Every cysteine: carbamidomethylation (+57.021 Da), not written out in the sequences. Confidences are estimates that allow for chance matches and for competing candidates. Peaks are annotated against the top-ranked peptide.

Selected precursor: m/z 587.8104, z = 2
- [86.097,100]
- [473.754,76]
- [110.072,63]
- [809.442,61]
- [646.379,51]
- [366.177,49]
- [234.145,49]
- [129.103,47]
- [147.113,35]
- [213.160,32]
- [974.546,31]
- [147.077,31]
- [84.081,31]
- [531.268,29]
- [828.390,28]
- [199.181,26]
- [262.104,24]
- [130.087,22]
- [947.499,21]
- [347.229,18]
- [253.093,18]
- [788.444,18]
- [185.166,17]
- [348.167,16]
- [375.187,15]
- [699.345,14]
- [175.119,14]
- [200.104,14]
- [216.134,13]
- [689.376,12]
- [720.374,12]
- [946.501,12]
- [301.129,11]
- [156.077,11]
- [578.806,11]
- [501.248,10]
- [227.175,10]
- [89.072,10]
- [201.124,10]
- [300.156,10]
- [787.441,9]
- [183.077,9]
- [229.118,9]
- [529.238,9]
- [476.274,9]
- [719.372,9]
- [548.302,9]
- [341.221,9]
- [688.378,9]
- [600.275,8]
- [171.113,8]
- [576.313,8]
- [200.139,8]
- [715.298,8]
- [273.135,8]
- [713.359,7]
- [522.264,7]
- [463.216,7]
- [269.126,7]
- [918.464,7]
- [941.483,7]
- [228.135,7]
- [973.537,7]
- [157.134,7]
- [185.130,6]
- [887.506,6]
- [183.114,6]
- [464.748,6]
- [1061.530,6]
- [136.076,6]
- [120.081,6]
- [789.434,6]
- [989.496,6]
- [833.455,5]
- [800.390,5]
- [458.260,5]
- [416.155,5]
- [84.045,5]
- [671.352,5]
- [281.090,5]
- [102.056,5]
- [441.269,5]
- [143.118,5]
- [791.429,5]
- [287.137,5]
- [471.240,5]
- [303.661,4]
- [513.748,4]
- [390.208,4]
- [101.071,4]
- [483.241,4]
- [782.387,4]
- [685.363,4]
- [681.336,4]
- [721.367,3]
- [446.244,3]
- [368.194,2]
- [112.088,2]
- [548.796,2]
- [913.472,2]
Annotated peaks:
m/z 147.11: y1
m/z 234.15: y2
m/z 347.23: y3
m/z 476.27: y4
m/z 646.38: y6
m/z 809.44: y7
m/z 946.50: y8
m/z 473.75: y8²⁺
m/z 1061.53: y9
m/z 531.27: y9²⁺
m/z 229.12: b2
m/z 366.18: b3
m/z 529.24: b4
m/z 699.35: b6
m/z 828.39: b7
m/z 941.48: b8
m/z 471.24: b8²⁺
m/z 129.10: y1-H2O
m/z 130.09: y1-NH3
m/z 216.13: y2-H2O
m/z 458.26: y4-H2O
m/z 791.43: y7-H2O
m/z 464.75: y8-H2O²⁺
m/z 522.26: y9-H2O²⁺
m/z 348.17: b3-H2O
m/z 681.34: b6-H2O
m/z 201.12: a2
m/z 501.25: a4
m/z 671.35: a6
m/z 800.39: a7
m/z 578.81: precursor-H2O²⁺
m/z 143.12: internal GI-CO
m/z 171.11: internal GI
m/z 253.09: internal DH
m/z 273.14: internal HY-CO
m/z 300.16: internal GIE
m/z 301.13: internal HY
m/z 416.16: internal DHY
m/z 463.22: internal YGIE
m/z 84.05: Imm-E-H2O
m/z 84.08: Imm-K-NH3
m/z 86.10: Imm-L/I
m/z 102.06: Imm-E
m/z 110.07: Imm-H
m/z 136.08: Imm-Y
What it could be:
- LDHYGIELSK (firm)
Modifications: none | Elemental formula: C53H83N13O17 | Calculated monoisotopic mass: 1173.6030 Da | Mass error: +2.8 ppm | Bond coverage: 8 of 9 | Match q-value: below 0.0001 | Precursor neutral mass: 1173.606 Da | Residues whose order the peaks leave open: G5-I6

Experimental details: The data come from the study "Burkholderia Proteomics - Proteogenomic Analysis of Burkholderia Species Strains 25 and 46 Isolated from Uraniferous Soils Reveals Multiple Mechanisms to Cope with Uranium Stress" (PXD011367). Sampled organism(s): Burkholderia sp. H5.7(2011). Experimental condition: strain: SRS-46; genome: SAMN08567954; material: cells; treatment: untreated (no uranium); dose: 0 µM uranium; time: 1 day; medium: 4 M medium with 0.04% yeast extract. Peptides were produced with trypsin as the protease. Instrument used: Q Exactive.